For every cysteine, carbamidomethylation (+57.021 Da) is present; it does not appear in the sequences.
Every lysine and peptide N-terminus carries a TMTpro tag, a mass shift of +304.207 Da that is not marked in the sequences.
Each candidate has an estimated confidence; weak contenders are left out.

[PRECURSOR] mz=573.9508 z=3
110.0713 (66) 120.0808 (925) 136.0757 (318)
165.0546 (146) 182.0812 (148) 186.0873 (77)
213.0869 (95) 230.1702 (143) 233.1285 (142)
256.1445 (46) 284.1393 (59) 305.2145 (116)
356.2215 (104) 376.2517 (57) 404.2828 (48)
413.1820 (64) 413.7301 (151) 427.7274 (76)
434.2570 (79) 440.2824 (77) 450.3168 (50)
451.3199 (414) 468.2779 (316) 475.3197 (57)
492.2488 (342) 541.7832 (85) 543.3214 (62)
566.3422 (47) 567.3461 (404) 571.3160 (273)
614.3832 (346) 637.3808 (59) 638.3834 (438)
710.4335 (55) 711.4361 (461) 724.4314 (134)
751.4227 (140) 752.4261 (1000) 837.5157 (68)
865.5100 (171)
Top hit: EHPWEVMPDLY
Estimated probability: 99%
Modifications: only the fixed ones
Molecular formula: C74[13C]7H115N15[15N]2O22S
Monoisotopic mass: 1718.8299 Da
Precursor mass error: +0.4 ppm
Share of listed intensity explained: 20%
Cleavages seen: 6 of 10
Precursor neutral mass: 1718.831 Da
Fragment matches: 182.0812: y1 | 434.2570: b1 | 571.3160: b2 | 427.7274: b4++ | 492.2488: b5++ | 541.7832: b6++ | 543.3214: a2 | 110.0713: imm(H) | 136.0757: imm(Y) | 305.2145: tag ion

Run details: This sample is of Homo sapiens origin. The digestion used trypsin. Acquired on Orbitrap Exploris 480 with HCD.